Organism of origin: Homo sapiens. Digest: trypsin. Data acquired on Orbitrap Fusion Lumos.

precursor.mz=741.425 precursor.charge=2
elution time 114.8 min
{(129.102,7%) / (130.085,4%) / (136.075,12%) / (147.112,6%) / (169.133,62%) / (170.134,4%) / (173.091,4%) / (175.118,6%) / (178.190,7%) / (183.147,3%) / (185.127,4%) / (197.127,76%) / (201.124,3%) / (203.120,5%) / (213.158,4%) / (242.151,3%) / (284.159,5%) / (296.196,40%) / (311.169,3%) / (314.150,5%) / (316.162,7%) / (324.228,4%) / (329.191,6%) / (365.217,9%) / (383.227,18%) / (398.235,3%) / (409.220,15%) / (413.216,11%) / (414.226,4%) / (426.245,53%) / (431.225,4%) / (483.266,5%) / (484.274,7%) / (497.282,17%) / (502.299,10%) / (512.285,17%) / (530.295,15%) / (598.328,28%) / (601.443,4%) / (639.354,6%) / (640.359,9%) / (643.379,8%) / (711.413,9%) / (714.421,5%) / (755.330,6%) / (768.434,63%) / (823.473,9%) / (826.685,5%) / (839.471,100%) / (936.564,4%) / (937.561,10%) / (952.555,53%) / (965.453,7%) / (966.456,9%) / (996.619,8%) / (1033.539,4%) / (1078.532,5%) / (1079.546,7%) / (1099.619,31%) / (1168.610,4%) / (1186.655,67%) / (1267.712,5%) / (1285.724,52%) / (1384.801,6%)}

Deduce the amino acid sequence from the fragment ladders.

Converting the precursor at m/z 741.425 (2+) to neutral mass gives 1480.835 Da.

Beginning at water plus a proton (19.018), read the y ions from the C-terminus:
y1 175.118: +156.100 = R
y3 329.191: +154.073 = a gap that could be G + P
y4 426.245: +97.054 = P
y5 497.282: +71.037 = A
y6 598.328: +101.046 = T
y7 711.413: +113.085 = L/I
y8 768.434: +57.021 = G
y9 839.471: +71.037 = A
y10 952.555: +113.084 = L/I
y11 1099.619: +147.064 = F
y12 1186.655: +87.036 = S
y13 1285.724: +99.069 = V
y14 1384.801: +99.077 = V
What remains between the final y ion and the whole peptide (MH+)? 97.04 = P

b ladder (N-terminus first), start = proton (1.007):
b2 197.127: +196.120 = a gap that could be P + V
b3 296.196: +99.069 = V
b4 383.227: +87.031 = S
b5 530.295: +147.068 = F
b6 643.379: +113.084 = L/I
b7 714.421: +71.042 = A

Reading, N- to C-terminus: PVVSFLAGLTAP{154.073}R (unresolved stretches are given as masses). Read L as L or I.

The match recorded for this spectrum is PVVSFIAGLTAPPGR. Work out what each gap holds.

Gap 154.073 -> PG (154.074)
Whole peptide: calculated 1480.840 Da, measured 1480.835.

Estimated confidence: almost certain
Fragment assignments: a2+ at 169.13, a2+ M+1 at 170.13, TA internal at 173.09, y1+ at 175.12, IA internal at 185.13, b2+ at 197.13, IAG internal at 242.15, b3+ at 296.20, y3+ at 329.19, b4-H2O+ at 365.22, b4+ at 383.23, y4-NH3+ at 409.22, y4+ at 426.25, y5+ at 497.28, a5+ at 502.30, b5-H2O+ at 512.29, b5+ at 530.30, y6+ at 598.33, b6+ at 643.38, y7+ at 711.41, b7+ at 714.42, y8+ at 768.43, y9+ at 839.47, y10+ at 952.56, y11+ at 1099.62, y12+ at 1186.66, y13-H2O+ at 1267.71, y13+ at 1285.72, y14+ at 1384.80